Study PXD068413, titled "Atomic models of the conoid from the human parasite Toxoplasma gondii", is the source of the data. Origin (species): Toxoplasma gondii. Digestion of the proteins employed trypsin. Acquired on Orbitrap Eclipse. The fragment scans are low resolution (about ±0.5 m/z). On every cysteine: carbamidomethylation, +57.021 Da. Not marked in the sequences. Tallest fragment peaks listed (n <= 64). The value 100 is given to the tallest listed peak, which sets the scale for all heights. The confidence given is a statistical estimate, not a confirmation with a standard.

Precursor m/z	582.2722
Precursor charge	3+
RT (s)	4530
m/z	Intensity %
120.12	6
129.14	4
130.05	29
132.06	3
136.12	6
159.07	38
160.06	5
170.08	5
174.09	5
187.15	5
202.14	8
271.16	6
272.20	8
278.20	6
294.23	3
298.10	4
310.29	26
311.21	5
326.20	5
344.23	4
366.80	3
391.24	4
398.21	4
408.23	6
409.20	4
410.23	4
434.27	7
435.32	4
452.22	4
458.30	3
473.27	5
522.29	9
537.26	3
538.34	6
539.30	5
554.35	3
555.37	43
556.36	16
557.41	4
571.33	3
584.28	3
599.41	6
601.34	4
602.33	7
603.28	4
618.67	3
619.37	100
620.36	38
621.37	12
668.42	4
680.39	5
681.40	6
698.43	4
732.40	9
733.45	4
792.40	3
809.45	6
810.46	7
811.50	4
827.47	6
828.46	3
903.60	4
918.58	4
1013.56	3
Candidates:
1) NSSYFVEWIPNNM(+15.99)K [very strong]
Mods: oxidation on M13 | Formula: C79H113N19O24S | Monoisotopic mass: 1743.7927 Da | Bond coverage: 10 of 13 | Source protein: Tubulin beta chain (P10878) | Stretches of unproven order: N1-S2, S3-Y4, M13-K14
Assignments:
- y2 +M(+15.99)K, 294.23
- y3 +N, 408.23
- y4 +N, 522.29
- y5 +P, 619.37
- y5 2+, 310.29
- y6 +I, 732.40
- y7 +W, 918.58
- b2 +NS, 202.14
- b4 +SY, 452.22
- b5 +F, 599.41
- b6 +V, 698.43
- b7 +E, 827.47
- b8 +W, 1013.56
- y1-H2O, 129.14
- y1-NH3, 130.05
- y3-NH3, 391.24
- y5-H2O, 601.34
- y5-NH3, 602.33
- b3-H2O, 271.16
- b3-NH3, 272.20
- b6-H2O, 680.39
- imm(F), 120.12
- imm(Y), 136.12
- imm(W), 159.07
- y5-NH3 isotope, 603.28
- y5 isotope, 620.36
- y6 isotope, 733.45
- b7 isotope, 828.46